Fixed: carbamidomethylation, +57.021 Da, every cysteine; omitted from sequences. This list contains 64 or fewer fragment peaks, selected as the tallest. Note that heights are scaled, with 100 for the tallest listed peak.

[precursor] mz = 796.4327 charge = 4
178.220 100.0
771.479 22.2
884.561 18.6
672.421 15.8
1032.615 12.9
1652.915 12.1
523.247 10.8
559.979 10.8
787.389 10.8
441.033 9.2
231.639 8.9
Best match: ISLADIAQK(gg)LQLDSPEDAEFIVAK(gg)AIR
Est. probability: 30%
Other possibilities: nothing close
Labelled peaks:
672.42,y5
771.48,y6
884.56,y7

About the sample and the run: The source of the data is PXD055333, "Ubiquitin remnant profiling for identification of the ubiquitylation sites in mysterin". Taxon: Homo sapiens. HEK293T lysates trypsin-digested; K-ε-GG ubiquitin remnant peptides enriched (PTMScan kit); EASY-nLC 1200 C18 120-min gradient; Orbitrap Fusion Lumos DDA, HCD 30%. Sample conditions: strain: HEK293T; material: cells; genotype: mysterin RING finger mutant (H4014N) overexpression; extract: K-ε-GG ubiquitin remnant peptide enrichment. The proteins underwent trypsin digestion. Spectra were recorded on Orbitrap Fusion Lumos using HCD fragmentation.